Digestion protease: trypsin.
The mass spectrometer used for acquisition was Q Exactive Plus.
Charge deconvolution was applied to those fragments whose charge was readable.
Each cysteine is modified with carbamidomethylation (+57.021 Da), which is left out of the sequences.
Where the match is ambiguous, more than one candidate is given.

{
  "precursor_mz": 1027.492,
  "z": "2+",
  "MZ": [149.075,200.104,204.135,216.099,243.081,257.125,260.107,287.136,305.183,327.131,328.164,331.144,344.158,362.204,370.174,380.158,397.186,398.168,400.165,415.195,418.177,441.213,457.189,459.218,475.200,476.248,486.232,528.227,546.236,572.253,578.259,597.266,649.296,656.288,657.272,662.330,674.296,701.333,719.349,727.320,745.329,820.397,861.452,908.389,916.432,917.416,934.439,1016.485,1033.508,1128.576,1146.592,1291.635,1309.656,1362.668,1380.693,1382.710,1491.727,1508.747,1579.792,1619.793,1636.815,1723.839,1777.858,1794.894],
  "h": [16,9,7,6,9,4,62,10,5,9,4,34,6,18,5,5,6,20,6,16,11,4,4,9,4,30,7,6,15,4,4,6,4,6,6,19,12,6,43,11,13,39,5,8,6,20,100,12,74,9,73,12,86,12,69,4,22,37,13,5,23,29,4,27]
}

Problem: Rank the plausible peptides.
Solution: MQASGAQAYLVNTGWNGTGK
Assignment confidence: almost certain

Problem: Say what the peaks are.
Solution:
* 934.439 = y9+
* 1309.656 = y12+
* 1033.508 = y10+
* 1146.592 = y11+
* 1380.693 = y13+
* 260.107 = b2+
* 719.349 = y7+
* 820.397 = y8+
* 1508.747 = y14+
* 331.144 = b3+
* 476.248 = y5+
* 1723.839 = y17+
* 1794.894 = y18+
* 1636.815 = y16+
* 1491.727 = y14-NH3+
* 917.416 = y9-NH3+
* 662.330 = y6+
* 362.204 = y4+
* 546.236 = b6+
* 1579.792 = y15+
* 745.329 = b8+
* 1291.635 = y12-H2O+
* 674.296 = b7+
* 1016.485 = y10-NH3+
* 418.177 = b4+
* 727.320 = b8-H2O+
* 287.136 = internal QAS
* 243.081 = b2-NH3+
* 459.218 = y5-NH3+
* 200.104 = internal QA
* 1128.576 = y11-H2O+
* 908.389 = b9+
* 204.135 = y2+
* 701.333 = y7-H2O+
* 216.099 = internal NT
* 656.288 = b7-H2O+
* 916.432 = y9-H2O+
* 657.272 = b7-NH3+
* 344.158 = internal QASG
* 528.227 = b6-H2O+
* 400.165 = b4-H2O+
* 305.183 = y3+
* 1619.793 = y16-NH3+
* 1777.858 = y18-NH3+
* 475.200 = b5+
* 257.125 = internal GAQ
* 328.164 = internal GAQA
* 457.189 = b5-H2O+

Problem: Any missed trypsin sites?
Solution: Zero.

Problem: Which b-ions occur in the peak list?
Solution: b2, b3, b4, b5, b6, b7, b8 and b9.

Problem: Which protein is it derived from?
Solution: Phosphoenolpyruvate carboxykinase (ATP) (pckA, A0A411IME6), residues 428 to 447 (other genes whose proteins hold it: 1).

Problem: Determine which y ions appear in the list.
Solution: y2, y3, y4, y5, y6, y7, y8, y9, y10, y11, y12, y13, y14, y15, y16, y17 and y18.